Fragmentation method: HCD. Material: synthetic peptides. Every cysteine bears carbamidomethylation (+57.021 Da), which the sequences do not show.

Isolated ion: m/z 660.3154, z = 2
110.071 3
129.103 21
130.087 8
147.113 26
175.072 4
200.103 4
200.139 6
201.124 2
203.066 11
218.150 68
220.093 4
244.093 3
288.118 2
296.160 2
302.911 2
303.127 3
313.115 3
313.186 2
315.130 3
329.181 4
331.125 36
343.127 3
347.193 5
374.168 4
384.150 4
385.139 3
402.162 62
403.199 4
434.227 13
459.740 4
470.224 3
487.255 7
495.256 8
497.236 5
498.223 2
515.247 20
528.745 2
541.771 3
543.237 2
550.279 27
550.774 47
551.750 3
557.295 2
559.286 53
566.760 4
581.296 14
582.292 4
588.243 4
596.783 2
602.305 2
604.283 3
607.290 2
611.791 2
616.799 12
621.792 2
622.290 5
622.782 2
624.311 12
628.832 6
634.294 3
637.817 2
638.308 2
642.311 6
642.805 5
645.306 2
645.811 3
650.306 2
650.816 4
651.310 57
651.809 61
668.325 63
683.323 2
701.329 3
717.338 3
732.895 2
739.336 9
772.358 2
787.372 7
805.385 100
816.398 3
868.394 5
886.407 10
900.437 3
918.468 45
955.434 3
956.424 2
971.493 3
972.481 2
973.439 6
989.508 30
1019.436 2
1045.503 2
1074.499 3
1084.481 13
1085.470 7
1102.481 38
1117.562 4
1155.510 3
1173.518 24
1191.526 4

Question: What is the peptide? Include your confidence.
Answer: SDQALHSFSEAK, confident

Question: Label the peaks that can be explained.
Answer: 805.385: y7; 218.150: y2; 668.325: y6; 402.162: b4; 651.809: prec-H2O++ M+1; 651.310: prec-H2O++; 559.286: y10++; 550.774: y10-NH3++; 918.468: y8; 1102.481: b10; 331.125: b3; 989.508: y9; 550.279: y10-H2O++; 147.113: y1; 1173.518: b11; 129.103: y1-H2O; 515.247: b5; 581.296: y5; 434.227: y4; 616.799: y11++; 203.066: b2; 886.407: b8; 739.336: b7; 495.256: y9++; 130.087: y1-NH3; 787.372: y7-H2O; 200.139: y2-H2O; 973.439: b9; 868.394: b8-H2O; 497.236: b5-H2O; 347.193: y3; 329.181: y3-H2O; 1117.562: y10; 200.103: internal QA; 384.150: b4-H2O; 403.199: y7++; 459.740: y8++; 374.168: a4; 175.072: a2; 244.093: internal DQ; 385.139: b4-NH3; 551.750: b10++; 110.071: H immonium; 313.115: b3-H2O; 955.434: b9-H2O; 303.127: a3; 971.493: y9-H2O; 634.294: b6-H2O; 1155.510: b11-H2O; 315.130: internal DQA; 498.223: b5-NH3; 201.124: y2-NH3; 972.481: y9-NH3; 313.186: internal QAL; 288.118: internal SEA

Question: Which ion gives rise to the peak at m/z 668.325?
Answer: That's y6 at m/z 668.325, in other words the last 6 residues (SFSEAK), charge 1+.

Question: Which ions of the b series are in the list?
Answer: b2, b3, b4, b5, b7, b8, b9, b10 and b11.

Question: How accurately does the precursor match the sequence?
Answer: Using the theoretical m/z of 660.3149, one obtains an error of +0.7 ppm.

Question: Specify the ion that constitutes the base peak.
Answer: m/z: 805.385 | Ion: y7 | Description: the last 7 residues (HSFSEAK), charge 1+